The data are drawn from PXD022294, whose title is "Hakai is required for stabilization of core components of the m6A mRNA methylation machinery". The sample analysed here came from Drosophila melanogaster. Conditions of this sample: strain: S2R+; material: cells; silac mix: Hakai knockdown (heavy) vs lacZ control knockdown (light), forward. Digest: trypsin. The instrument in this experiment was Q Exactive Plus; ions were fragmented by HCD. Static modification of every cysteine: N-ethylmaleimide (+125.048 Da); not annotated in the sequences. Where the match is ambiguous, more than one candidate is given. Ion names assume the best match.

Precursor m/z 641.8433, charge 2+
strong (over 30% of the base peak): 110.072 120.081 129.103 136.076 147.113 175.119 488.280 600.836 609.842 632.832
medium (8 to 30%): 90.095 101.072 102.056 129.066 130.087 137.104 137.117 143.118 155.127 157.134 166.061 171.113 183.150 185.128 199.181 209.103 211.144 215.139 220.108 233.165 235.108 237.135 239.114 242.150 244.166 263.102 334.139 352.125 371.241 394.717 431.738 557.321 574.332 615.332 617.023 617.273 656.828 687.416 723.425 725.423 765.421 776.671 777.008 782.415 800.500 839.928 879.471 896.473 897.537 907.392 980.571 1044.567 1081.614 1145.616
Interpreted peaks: 101.072 is immonium Q, 110.072 is immonium H, 175.119 is y1, 239.114 is b2, 371.241 is y3, 557.321 is y4, 609.842 is prec-CH4SO++, 632.832 is prec-H2O++, 897.537 is y7, 980.571 is y8-CH4SO, 1044.567 is y8, 1081.614 is y9-CH4SO, 1145.616 is y9
Sequences that fit:
1. HTM[Oxidation]LQVWPVR: 99%
PTMs: oxidation on M3
Calculated mass: 1281.6652 Da
Precursor mass error: +5.3 ppm
Share of listed intensity explained: 30%
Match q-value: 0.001
Order not shown by the fragments: L4-V6, P8-V9